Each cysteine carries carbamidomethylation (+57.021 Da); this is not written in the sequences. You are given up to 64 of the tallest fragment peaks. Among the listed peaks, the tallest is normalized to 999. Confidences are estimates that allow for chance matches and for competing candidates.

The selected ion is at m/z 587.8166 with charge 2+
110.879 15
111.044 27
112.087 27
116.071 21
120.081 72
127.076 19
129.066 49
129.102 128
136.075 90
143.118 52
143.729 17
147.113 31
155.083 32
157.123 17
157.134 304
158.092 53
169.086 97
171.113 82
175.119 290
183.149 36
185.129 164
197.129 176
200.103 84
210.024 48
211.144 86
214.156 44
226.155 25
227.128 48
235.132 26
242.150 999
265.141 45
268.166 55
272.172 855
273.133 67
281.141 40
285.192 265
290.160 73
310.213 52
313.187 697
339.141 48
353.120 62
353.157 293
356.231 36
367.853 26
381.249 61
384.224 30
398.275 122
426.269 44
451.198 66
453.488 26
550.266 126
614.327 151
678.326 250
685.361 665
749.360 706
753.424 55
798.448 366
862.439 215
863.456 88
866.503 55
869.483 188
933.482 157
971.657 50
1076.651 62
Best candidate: AGLAIAQVM(+15.99)ER
Reliability: 99%
Modified residues: oxidation on M9
Formula: C49H87N15O16S
Theoretical neutral mass: 1173.6176 Da
Bond coverage: 8 of 10
Measured neutral mass: 1173.619 Da
Peak labels: 242.150 -> b3, 749.360 -> y6, 313.187 -> b4, 685.361 -> y6-64, 798.448 -> y7-64, 175.119 -> y1, 285.192 -> a4, 678.326 -> y5, 862.439 -> y7, 869.483 -> y8-64, 933.482 -> y8, 614.327 -> y5-64, 550.266 -> y4, 398.275 -> a5, 451.198 -> y3, 158.092 -> y1-17, 129.066 -> b2, 426.269 -> b5, 214.156 -> a3, 384.224 -> internal AIAQ, 112.087 -> R-17 immonium

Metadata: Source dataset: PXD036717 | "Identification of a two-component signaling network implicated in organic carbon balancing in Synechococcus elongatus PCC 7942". The sample derives from Synechococcus elongatus PCC 7942 = FACHB-805. The sample: strain: PCC 7942; material: cells; genotype: sucrose export strain (CscB-SPS); extract: streptavidin-enriched biotinylated proteins; comparison: ManS-APEX2 bait versus parent strain without fusion. Enzyme: trypsin. Spectra from Q Exactive. Fragment peaks have been charge-reduced to 1+ wherever their charge could be determined.